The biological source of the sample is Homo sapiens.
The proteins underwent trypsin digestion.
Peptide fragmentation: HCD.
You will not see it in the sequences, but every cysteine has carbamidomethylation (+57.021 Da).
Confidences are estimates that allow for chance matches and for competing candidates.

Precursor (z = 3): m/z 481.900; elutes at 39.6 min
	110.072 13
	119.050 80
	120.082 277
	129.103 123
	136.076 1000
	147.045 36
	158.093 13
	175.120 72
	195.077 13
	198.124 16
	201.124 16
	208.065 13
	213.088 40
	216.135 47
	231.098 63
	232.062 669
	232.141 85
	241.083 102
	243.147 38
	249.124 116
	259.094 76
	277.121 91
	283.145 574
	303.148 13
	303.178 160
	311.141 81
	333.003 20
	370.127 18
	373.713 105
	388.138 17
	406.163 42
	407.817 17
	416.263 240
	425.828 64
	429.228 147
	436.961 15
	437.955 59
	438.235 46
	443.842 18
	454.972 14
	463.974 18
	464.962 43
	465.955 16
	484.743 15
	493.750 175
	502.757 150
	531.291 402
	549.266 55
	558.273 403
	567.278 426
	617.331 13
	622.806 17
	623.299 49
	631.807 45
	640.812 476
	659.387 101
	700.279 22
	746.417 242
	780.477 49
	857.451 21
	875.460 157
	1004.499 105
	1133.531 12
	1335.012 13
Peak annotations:
  175.12 y_1 +R
  232.14 y_2 +G
  303.18 y_3 +A
  416.26 y_4 +L
  531.29 y_5 +D
  659.39 y_6 +K
  746.42 y_7 +S
  373.71 y_7 2+
  875.46 y_8 +E
  438.24 y_8 2+
  1004.50 y_9 +E
  502.76 y_9 2+
  567.28 y_10 2+ +E
  640.81 y_11 2+ +F
  311.14 b_2 +YF
  158.09 y_1-NH3
  857.45 y_8-H2O
  429.23 y_8-H2O 2+
  493.75 y_9-H2O 2+
  558.27 y_10-H2O 2+
  631.81 y_11-H2O 2+
  283.15 a_2
  198.12 internal-SK-H2O
  216.14 internal-SK
  231.10 internal-EE-CO
  241.08 internal-EE-H2O
  249.12 internal-FE-CO
  259.09 internal-EE
  277.12 internal-FE
  370.13 internal-EEE-H2O
  388.14 internal-EEE
  406.16 internal-FEE
  120.08 imm(F)
  136.08 imm(Y)
Plausible peptides:
  YFEEESKDLAGR: secure, 99%
Modified residues: none; Formula: C63H94N16O23; Theoretical neutral mass: 1442.6678 Da; Share of listed intensity explained: 79%; Backbone bonds with an ion: 11 of 11; Precursor neutral mass: 1442.678 Da; Order taken from the database: none